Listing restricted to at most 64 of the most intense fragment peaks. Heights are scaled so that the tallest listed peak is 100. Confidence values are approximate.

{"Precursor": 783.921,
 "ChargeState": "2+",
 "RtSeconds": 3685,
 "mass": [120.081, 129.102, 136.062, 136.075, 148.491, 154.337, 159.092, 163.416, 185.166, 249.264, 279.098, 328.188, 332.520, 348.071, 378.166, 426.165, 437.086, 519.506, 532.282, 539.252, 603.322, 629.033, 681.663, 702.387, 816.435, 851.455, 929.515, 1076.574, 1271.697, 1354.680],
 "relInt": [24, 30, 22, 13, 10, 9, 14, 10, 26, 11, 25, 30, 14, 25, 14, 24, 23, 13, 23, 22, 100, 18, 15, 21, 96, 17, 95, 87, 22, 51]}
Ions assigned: 532.282: y5 | 603.322: y6 +A | 702.387: y7 +V | 816.435: y8 +N | 929.515: y9 +L | 1076.574: y10 +F | 1354.680: y12 +DY | 328.188: b3 +LVD | 185.166: a2 | 279.098: int DY | 378.166: int VDY | 426.165: int DYF | 539.252: int DYFL | 120.081: imm F | 136.075: imm Y
Candidates, best first:
  LVDYFLNVATAQGR	99%
PTMs: none; Molecular formula: C71H111N19O21; Calculated mass: 1565.8202 Da; Explained intensity: 72%; Backbone bonds with an ion: 8 of 13; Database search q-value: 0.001; Protein: Lysosomal alpha-mannosidase (MAN2B1, O00754); Protein positions: 292-305; Precursor neutral mass: 1565.827 Da

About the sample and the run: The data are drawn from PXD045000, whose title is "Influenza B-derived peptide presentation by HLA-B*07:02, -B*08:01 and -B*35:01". The specimen is from Homo sapiens. Recorded for this sample: strain: C1R.B*07:02; material: B-lymphoblastoid cells; genotype: transfected with HLA-B*07:02; treatment: uninfected; extract: HLA class I peptides immunopurified with W6/32 antibody; fraction: pool 7. The experiment did not involve protease digestion of the sample. Data acquired on Q Exactive.